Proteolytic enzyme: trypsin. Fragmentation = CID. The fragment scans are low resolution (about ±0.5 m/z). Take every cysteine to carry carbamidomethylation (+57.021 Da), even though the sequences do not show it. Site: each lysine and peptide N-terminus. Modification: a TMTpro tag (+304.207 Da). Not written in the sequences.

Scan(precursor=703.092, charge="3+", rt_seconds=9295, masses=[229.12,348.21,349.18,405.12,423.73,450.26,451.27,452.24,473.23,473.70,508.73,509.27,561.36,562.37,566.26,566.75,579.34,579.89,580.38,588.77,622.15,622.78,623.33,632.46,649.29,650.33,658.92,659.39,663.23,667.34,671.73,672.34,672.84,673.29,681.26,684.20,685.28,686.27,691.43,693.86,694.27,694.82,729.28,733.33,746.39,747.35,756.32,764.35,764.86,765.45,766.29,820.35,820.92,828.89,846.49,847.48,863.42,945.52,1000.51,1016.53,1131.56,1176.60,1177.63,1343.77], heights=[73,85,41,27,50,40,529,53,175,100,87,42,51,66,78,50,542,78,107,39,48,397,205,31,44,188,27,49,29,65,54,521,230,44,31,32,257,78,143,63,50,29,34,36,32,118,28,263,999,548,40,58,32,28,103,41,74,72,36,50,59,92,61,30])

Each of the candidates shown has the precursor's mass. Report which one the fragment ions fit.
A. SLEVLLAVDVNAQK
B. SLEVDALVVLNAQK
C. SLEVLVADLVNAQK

Option C: SLEVLVADLVNAQK.

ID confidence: 99%
Identified fragments: 451.27 is y1; 452.24 is y1 M+1; 473.23 is b6++; 508.73 is b7++; 561.36 is y2-H2O; 562.37 is y2-NH3; 566.26 is b8++; 579.34 is y2; 622.78 is b9++; 650.33 is y3; 672.34 is b10++; 733.33 is b4; 746.39 is y4-H2O; 747.35 is y4-NH3; 764.35 is y4; 764.86 is b12++; 828.89 is b13++; 846.49 is b5; 847.48 is b5 M+1; 863.42 is y5; 945.52 is b6; 1016.53 is b7; 1131.56 is b8; 1343.77 is b10